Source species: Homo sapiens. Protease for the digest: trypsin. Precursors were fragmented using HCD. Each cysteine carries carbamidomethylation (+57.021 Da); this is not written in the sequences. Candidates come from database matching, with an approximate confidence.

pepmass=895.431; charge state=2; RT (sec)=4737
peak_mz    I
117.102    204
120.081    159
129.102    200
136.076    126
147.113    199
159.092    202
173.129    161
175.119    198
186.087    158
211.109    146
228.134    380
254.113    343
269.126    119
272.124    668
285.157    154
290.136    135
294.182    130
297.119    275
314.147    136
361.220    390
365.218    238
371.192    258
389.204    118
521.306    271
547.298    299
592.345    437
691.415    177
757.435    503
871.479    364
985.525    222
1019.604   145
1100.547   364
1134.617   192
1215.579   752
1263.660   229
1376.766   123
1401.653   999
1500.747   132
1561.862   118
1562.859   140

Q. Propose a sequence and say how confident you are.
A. TSTVWDN(deam)NNPIWSVR
Confidence: 0.90
Alternatives: TSTVWDNN(deam)NPIWSVR (0.10)

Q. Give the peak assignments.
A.
ion	m/z
immonium W	159.092
y1	175.119
b3-H2O	272.124
b3	290.136
y3	361.220
b4-H2O	371.192
b4	389.204
y4	547.298
y6	757.435
y7	871.479
y8	985.525
y9	1100.547
y10	1215.579
y11	1401.653
y12	1500.747

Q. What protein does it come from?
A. Perforin-1 (PRF1, P14222), residues 450 to 464.

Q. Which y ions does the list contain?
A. y1, y3, y4, y6, y7, y8, y9, y10, y11 and y12.

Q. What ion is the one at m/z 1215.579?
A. m/z 1215.579 is assigned as y10, that is, the last 10 residues (DNNNPIWSVR), charge 1+.

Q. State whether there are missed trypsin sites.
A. None.